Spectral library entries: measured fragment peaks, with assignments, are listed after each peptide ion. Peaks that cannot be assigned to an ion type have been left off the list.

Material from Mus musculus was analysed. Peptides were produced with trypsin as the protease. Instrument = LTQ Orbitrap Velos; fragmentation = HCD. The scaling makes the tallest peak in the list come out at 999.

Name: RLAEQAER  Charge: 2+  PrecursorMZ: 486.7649
84.045 132 imm(E-H2O)
86.097 270 imm(L/I)
102.055 134 imm(E)
112.087 236 imm(R-NH3)
157.108 117 y1-H2O
158.091 256 y1-NH3
175.118 999 y1
341.223 71 b3
470.270 184 b4
478.250 442 p-NH3++
503.251 137 y4
598.331 144 b5
703.329 156 y6
798.397 87 b7
816.408 153 y7
Match confidence: 0.99

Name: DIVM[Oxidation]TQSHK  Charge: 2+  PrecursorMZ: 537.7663
84.081 38 imm(K-NH3)
86.097 107 imm(L/I)
88.039 25 a1
110.071 49 imm(H)
129.102 30 y1-H2O
130.086 32 y1-NH3
147.112 56 y1
201.123 999 a2
225.098 66 internal-SH
229.118 304 b2
247.111 35 internal-VM[Oxidation]
266.161 65 y2-H2O
284.171 102 y2
328.185 51 b3
342.174 17 y6-CH4SO++
353.188 28 y3-H2O
365.174 22 y6-H2O++
371.204 98 y3
374.176 27 y6++
391.712 32 y7-CH4SO++
423.705 24 y7++
454.203 20 internal-TQSH
481.247 33 y4-H2O
482.236 24 y4-NH3
499.261 36 y4
582.291 30 y5-H2O
600.310 136 y5
683.342 130 y6-CH4SO
747.346 87 y6
782.412 87 y7-CH4SO
846.407 29 y7
Match confidence: 0.99